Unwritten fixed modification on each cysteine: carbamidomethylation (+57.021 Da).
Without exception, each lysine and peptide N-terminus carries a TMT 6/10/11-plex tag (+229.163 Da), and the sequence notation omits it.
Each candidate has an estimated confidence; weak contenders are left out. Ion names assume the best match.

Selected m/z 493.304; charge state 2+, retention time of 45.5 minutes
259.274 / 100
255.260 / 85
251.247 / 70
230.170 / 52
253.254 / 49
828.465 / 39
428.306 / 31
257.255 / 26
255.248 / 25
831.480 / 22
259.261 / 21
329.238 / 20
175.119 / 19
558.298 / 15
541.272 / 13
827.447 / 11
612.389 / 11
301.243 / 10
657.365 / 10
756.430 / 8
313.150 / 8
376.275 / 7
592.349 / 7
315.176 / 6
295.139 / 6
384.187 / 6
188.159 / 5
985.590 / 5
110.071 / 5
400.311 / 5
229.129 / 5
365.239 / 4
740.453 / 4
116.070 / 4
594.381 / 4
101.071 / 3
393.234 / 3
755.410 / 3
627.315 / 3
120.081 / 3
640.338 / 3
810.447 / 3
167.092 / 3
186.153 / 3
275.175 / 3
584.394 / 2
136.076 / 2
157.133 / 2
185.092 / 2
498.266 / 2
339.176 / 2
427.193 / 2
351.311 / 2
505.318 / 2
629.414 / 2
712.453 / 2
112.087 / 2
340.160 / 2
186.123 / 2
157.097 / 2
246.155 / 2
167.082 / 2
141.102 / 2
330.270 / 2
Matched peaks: 175.119: y1 | 246.155: y2 | 558.298: y5 | 657.365: y6 | 329.238: b1 | 428.306: b2 | 612.389: b4 | 740.453: b5 | 229.129: y2-NH3 | 541.272: y5-NH3 | 640.338: y6-NH3 | 594.381: b4-H2O | 301.243: a1 | 400.311: a2 | 584.394: a4 | 712.453: a5 | 985.590: parent | 101.071: immonium Q | 112.087: immonium R-NH3 | 230.170: whole tag
Candidates, best first: {"VVPSQAR": "98%"}
Formula: C40[13C]4H77N12[15N]O12
Calculated monoisotopic mass: 984.5919 Da
Backbone bonds with an ion: 5 of 6
Neutral mass: 984.593 Da
Order not shown by the fragments: P3-S4

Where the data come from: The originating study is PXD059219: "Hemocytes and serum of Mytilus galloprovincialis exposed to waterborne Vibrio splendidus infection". The specimen is from Mytilus galloprovincialis. Recorded for this sample: run type: fraction series; material: hemocytes; tmt mix: 5 control and 5 Vibrio splendidus infected pools; fraction: high pH fraction 4. The peptides come from proteins digested with trypsin. The experiment used LTQ Orbitrap Elite as its mass spectrometer.